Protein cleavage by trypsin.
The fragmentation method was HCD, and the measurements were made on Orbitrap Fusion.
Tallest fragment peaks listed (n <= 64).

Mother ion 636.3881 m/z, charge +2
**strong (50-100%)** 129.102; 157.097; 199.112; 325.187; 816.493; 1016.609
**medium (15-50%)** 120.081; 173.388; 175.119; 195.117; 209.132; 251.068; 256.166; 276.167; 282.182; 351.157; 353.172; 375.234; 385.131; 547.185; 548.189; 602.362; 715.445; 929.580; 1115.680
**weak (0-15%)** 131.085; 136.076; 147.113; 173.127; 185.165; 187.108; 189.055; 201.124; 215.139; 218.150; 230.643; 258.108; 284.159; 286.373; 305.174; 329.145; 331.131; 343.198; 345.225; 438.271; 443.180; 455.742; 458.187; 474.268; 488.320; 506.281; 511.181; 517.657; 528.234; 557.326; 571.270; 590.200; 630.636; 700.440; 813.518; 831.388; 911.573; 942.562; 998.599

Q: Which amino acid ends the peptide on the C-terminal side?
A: Arginine (R)

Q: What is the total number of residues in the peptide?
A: 11 amino acid residues.

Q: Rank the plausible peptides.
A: [+43.0058]-LVSLTLNLVTR (85%)

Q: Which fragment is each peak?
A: a1+ = 129.102; b1+ = 157.097; int. SL-CO = 173.127; y1+ = 175.119; int. VS = 187.108; int. SL = 201.124; int. LT = 215.139; b2+ = 256.166; y2+ = 276.167; b3-H2O+ = 325.187; b3+ = 343.198; y3+ = 375.234; b4-H2O+ = 438.271; y4+ = 488.320; b5+ = 557.326; y5+ = 602.362; y6+ = 715.445; y7+ = 816.493; y8-H2O+ = 911.573; y8+ = 929.580; y9-H2O+ = 998.599; y9+ = 1016.609; y10+ = 1115.680

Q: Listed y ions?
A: y1, y2, y3, y4, y5, y6, y7, y8, y9 and y10.

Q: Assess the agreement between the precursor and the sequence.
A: We calculate m/z 636.3877, so the error is +0.6 ppm.